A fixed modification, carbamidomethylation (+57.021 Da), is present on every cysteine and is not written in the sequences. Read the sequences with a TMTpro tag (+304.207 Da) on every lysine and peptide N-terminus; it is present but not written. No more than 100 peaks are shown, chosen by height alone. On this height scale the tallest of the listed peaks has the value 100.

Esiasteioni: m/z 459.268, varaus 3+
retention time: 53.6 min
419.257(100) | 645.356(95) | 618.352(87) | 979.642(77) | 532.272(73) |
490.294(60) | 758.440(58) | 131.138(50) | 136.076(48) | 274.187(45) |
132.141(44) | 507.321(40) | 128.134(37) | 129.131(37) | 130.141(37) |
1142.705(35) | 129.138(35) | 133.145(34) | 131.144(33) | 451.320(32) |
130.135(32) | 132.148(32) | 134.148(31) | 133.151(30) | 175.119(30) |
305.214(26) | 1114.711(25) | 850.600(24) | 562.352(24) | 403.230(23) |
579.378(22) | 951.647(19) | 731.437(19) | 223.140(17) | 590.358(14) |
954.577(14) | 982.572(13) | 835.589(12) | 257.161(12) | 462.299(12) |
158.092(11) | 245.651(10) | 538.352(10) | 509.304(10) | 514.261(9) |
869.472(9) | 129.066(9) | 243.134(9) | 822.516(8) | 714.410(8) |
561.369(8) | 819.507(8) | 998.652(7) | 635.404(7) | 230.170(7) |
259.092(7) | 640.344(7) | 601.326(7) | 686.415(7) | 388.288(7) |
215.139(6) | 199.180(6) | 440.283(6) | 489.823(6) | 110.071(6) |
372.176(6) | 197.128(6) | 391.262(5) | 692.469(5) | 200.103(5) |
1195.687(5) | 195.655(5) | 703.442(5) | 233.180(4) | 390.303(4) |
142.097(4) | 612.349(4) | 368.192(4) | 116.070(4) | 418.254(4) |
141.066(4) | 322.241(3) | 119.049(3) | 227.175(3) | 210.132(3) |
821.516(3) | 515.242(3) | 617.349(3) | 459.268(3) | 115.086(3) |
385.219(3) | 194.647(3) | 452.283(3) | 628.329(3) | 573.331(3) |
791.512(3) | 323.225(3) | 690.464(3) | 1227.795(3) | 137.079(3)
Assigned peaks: 128.134 (reporter ion); 129.131 (reporter ion); 129.138 (reporter ion); 130.135 (reporter ion); 130.141 (reporter ion); 131.138 (reporter ion); 131.144 (reporter ion); 132.141 (reporter ion); 132.148 (reporter ion); 133.145 (reporter ion); 133.151 (reporter ion); 134.148 (reporter ion); 158.092 (y1-NH3); 175.119 (y1); 199.180 (internal LL-CO); 200.103 (internal AQ); 215.139 (internal LE-CO); 227.175 (internal LL); 243.134 (internal LE); 257.161 (y2-NH3); 259.092 (internal EE); 274.187 (y2); 305.214 (whole tag); 372.176 (internal LEE); 385.219 (y3-H2O); 391.262 (a1); 403.230 (y3); 419.257 (b1); 459.268 (precursor+++); 462.299 (a2); 490.294 (b2); 514.261 (y4-H2O); 515.242 (y4-NH3); 532.272 (y4); 590.358 (a3); 601.326 (b3-NH3); 618.352 (b3); 628.329 (y5-NH3); 645.356 (y5); 703.442 (a4); 714.410 (b4-NH3); 731.437 (b4); 758.440 (y6); 869.472 (y7-NH3)
Shortlist:
#1 NAQLLEEVR | 0.99
Modified residues: only the fixed ones
Molecular formula: C53[13C]7H103N15[15N]2O19
Monoisotopic mass: 1374.7792 Da
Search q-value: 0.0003
Source protein: ERC protein 2 (Erc2, Q8K3M6)
Protein positions: 779-787
Organism: Rattus norvegicus
Residues whose order the peaks leave open: none

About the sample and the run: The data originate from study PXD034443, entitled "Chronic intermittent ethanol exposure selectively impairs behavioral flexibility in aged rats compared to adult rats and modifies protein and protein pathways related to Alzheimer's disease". The biological material was derived from Rattus norvegicus. Experimental condition: material: hippocampus; time: aged (70 weeks old at start); tmt mix: ethanol gavage and water gavage rats; fraction: 18. Proteolytic enzyme: trypsin. Spectra from Q Exactive HF.